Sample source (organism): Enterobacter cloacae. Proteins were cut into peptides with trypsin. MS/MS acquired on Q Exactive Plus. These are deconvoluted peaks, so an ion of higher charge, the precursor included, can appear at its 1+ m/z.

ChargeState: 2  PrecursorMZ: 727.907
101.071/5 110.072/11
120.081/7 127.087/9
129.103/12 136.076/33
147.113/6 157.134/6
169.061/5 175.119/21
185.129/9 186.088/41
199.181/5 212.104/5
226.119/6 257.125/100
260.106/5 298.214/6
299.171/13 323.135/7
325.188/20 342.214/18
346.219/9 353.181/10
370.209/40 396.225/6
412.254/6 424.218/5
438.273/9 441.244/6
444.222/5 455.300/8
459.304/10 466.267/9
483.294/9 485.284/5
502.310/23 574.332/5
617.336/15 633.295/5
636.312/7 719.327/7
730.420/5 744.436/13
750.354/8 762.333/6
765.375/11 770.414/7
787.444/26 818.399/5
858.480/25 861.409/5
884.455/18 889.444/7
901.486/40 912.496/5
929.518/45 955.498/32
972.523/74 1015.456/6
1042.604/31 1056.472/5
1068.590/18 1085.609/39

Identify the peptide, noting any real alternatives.
#1 ANALLANGLDGVK(+43.01)R	probable

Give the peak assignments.
internal-AL-CO 157.134 | b2-NH3 169.061 | y1 175.119 | internal-AL 185.129 | b2 186.088 | b3 257.125 | internal-ALL 298.214 | internal-NAL 299.171 | a4 342.214 | y2 346.219 | b4-NH3 353.181 | b4 370.209 | internal-NALL 412.254 | a5 455.300 | b5-NH3 466.267 | b5 483.294 | y4-NH3 485.284 | y4 502.310 | y5 617.336 | y6 730.420 | y7-NH3 770.414 | y7 787.444 | y8-NH3 884.455 | y8 901.486 | y9-NH3 955.498 | y9 972.523 | y10-NH3 1068.590 | y10 1085.609

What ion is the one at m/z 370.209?
The signal at m/z 370.209 is annotated b4: the first 4 residues (ANAL), charge 1+.

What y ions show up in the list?
y1, y2, y4, y5, y6, y7, y8, y9 and y10.

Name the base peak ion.
That peak, m/z 257.125, is b3: the first 3 residues (ANA), charge 1+.

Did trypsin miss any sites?
It has none.